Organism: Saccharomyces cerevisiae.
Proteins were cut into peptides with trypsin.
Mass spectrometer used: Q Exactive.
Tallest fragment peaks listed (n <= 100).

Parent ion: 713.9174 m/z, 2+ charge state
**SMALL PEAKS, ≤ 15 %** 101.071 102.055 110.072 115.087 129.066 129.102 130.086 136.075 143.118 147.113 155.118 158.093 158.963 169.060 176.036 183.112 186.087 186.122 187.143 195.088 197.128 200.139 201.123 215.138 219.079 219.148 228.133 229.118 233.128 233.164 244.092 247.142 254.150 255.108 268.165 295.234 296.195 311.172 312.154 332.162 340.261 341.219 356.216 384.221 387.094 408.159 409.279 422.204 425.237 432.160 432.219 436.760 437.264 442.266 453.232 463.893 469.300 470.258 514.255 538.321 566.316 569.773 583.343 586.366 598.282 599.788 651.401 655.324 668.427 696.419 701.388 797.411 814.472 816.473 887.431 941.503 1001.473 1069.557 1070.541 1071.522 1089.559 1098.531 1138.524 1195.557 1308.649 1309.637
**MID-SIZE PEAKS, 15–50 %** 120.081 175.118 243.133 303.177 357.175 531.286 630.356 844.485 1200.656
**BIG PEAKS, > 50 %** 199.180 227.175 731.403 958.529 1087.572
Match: LLIENITVVEQR
Conf.: almost certain
Error: +0.8 ppm
Intensity explained: 72%
Bonds covered: 10 of 11
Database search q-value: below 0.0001
Protein: Alpha-factor-transporting ATPase (STE6, P12866)
Position in protein: 430-441
Species: Saccharomyces cerevisiae
Stretches of unproven order: none
What each peak is: 101.07 imm Q | 102.06 imm E | 158.09 y_1-NH3 | 175.12 y_1 | 183.11 internal-TV-H2O | 187.14 internal-IT-CO | 197.13 internal-IT-H2O | 199.18 a_2 | 200.14 internal-NI-CO | 201.12 internal-TV | 215.14 internal-IT | 227.18 b_2 | 228.13 internal-NI | 229.12 internal-VE | 243.13 internal-IE | 244.09 internal-EN | 303.18 y_2 | 340.26 b_3 | 356.22 internal-LIE | 357.18 internal-IEN | 432.22 y_3 | 469.30 b_4 | 470.26 internal-LIEN | 514.26 y_4-NH3 | 531.29 y_4 | 566.32 b_5-NH3 | 583.34 b_5 | 630.36 y_5 | 731.40 y_6 | 844.49 y_7 | 941.50 y_8-NH3 | 958.53 y_8 | 1069.56 y_9-H2O | 1070.54 y_9-NH3 | 1087.57 y_9 | 1200.66 y_10